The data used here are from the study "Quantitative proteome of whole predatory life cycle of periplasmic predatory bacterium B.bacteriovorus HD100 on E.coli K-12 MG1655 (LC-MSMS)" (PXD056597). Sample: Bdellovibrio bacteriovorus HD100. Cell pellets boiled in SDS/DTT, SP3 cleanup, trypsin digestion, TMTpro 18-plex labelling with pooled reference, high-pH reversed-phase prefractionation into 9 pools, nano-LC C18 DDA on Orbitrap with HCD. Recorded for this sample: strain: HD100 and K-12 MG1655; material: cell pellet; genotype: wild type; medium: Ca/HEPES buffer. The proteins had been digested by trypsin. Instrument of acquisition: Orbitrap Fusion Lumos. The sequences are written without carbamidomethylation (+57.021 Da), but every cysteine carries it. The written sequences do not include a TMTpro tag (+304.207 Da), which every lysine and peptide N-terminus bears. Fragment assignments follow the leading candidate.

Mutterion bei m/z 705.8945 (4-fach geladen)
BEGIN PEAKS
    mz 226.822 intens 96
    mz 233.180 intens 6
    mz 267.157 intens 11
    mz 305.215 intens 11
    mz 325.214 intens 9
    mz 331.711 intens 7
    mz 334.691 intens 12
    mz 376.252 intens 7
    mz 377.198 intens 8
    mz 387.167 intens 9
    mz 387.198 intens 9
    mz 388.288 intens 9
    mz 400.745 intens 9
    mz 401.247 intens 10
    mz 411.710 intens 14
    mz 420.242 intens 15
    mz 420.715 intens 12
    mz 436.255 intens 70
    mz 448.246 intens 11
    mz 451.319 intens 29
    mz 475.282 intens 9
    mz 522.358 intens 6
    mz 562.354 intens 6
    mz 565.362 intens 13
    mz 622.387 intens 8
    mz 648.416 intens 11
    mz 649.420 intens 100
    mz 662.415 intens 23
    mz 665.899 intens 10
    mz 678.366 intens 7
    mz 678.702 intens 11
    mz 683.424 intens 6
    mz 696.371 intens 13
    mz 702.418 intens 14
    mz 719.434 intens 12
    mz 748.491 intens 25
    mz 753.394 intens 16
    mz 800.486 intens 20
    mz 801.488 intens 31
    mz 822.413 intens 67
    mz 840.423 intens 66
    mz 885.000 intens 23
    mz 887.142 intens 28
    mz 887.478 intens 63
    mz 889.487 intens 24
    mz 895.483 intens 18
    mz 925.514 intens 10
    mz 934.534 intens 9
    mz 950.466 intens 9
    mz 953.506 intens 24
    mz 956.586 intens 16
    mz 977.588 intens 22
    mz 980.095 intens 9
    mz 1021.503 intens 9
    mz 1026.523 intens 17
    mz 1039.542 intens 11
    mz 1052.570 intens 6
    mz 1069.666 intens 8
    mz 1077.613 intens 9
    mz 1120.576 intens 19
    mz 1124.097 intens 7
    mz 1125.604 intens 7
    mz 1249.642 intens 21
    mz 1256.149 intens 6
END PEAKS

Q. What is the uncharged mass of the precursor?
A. With 1.00728 as the proton mass, (m/z − 1.00728) × 4 = 2819.549 Da.

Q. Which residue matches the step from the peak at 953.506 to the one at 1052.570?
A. A gap of 99.064 fits valine (V), residue mass 99.068.

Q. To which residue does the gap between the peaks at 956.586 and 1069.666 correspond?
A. Here the gap is 113.080, a match for leucine or isoleucine (L/I) with its residue mass of 113.084.

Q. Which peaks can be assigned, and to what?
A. 649.420 = y3; 436.255 = b1; 822.413 = b5-H2O; 840.423 = b5; 451.319 = y1; 748.491 = y4; 953.506 = b6; 885.000 = y15(2+); 956.586 = y6; 753.394 = b4; 696.371 = b3; 305.215 = cleaved tag; 925.514 = a6; 934.534 = y16(2+); 325.214 = y3(2+); 1069.666 = y7; 678.366 = b3-H2O; 1052.570 = b7

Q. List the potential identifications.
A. MPYGSIVGSGENAAILHAVPTK (high, 99%)
Looks chimeric with: FGISEGMVMAAGPGGK (3+), giving 565.362 = y3; 622.387 = b3; 662.415 = y4; 719.434 = y5; 895.483 = b6; 1026.523 = b7